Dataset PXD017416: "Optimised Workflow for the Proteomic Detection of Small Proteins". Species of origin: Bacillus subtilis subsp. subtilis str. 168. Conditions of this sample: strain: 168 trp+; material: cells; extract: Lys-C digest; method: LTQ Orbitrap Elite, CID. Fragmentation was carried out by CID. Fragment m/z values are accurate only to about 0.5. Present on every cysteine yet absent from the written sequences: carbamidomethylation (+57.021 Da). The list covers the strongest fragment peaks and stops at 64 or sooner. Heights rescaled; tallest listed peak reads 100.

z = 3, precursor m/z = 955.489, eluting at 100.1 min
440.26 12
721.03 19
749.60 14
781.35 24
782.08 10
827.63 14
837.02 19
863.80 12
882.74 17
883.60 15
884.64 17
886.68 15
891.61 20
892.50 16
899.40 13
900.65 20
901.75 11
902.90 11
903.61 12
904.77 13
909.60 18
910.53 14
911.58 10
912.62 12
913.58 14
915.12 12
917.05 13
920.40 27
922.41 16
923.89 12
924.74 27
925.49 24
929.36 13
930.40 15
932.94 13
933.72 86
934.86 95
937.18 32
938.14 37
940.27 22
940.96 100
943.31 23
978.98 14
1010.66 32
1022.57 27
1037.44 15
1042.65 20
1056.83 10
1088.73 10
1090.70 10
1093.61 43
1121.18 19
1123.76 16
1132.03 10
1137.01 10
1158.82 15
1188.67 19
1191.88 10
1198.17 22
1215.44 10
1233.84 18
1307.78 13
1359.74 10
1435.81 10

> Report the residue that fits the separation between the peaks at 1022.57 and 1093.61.
Gap: 71.04 | Match: alanine (A) | Residue mass: 71.04

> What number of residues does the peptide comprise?
It contains 26 residues.

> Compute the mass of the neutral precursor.
2863.445 Da, obtained as 3 × (m/z − 1.00728).

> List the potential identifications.
1. IGSLVSQCMKEPVQDVAIQYEGTIAK 0.99

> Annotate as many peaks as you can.
781.35 [y7], 837.02 [b15^2], 886.68 [b16^2], 909.60 [y8], 978.98 [b18^2], 1010.66 [y18^2], 1022.57 [y9], 1042.65 [b19^2], 1090.70 [y19^2], 1093.61 [y10], 1188.67 [b21^2], 1198.17 [y21^2], 1307.78 [y12], 1359.74 [b25^2], 1435.81 [y13]

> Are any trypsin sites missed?
Missed after K10; count 1.

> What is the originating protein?
D-3-phosphoglycerate dehydrogenase (serA, P35136), residues 332 to 357.